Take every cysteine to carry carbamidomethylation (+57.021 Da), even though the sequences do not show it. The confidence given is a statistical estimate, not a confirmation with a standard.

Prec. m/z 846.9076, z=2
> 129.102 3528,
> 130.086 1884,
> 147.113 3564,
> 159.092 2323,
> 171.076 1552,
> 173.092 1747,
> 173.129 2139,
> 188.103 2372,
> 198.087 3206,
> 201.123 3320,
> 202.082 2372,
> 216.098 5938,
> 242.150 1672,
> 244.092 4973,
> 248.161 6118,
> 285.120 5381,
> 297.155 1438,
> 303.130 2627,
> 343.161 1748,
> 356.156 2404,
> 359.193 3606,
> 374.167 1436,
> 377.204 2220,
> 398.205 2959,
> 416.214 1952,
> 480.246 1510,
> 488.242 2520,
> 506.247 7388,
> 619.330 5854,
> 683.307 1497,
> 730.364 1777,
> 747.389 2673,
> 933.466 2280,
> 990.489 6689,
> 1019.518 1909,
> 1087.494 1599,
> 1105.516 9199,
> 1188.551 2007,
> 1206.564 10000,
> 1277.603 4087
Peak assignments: 129.102 -> y1-H2O; 130.086 -> y1-NH3; 147.113 -> y1; 159.092 -> Imm-W; 173.092 -> int(TA); 173.129 -> a2; 188.103 -> int(NT-CO); 198.087 -> int(NT-H2O); 201.123 -> b2; 202.082 -> int(SN); 216.098 -> int(NT); 242.150 -> int(QI); 248.161 -> y2; 285.120 -> int(SNT-H2O); 297.155 -> b3-H2O; 303.130 -> int(SNT); 359.193 -> y3-H2O; 374.167 -> int(SNTA); 377.204 -> y3; 398.205 -> b4-H2O; 416.214 -> b4; 506.247 -> y4; 619.330 -> y5; 730.364 -> y6-NH3; 747.389 -> y6; 933.466 -> y7; 990.489 -> y8; 1105.516 -> y9; 1188.551 -> y10-H2O; 1206.564 -> y10; 1277.603 -> y11
Best match: LSNTATN(deam)GWQIEETK
Posterior probability: 0.99
Modified residues: deamidation on N7; Elemental formula: C72H113N19O28; Precursor error: +0.2 ppm; Intensity explained: 85%; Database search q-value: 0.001; Observed mass: 1691.801 Da; Order not shown by the fragments: L1-S2, N3-T4

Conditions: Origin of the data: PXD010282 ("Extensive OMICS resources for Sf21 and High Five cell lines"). The study covers Spodoptera frugiperda and Trichoplusia ni. Sample conditions: strain: Sf21; material: cells; extract: tryptic peptides, high pH reversed-phase prefractionated; method: MaxQuant Andromeda peak list, HCD FTMS. Proteins were digested with trypsin. The peak lists were processed by MaxQuant, which moves fragments of known charge to their 1+ m/z.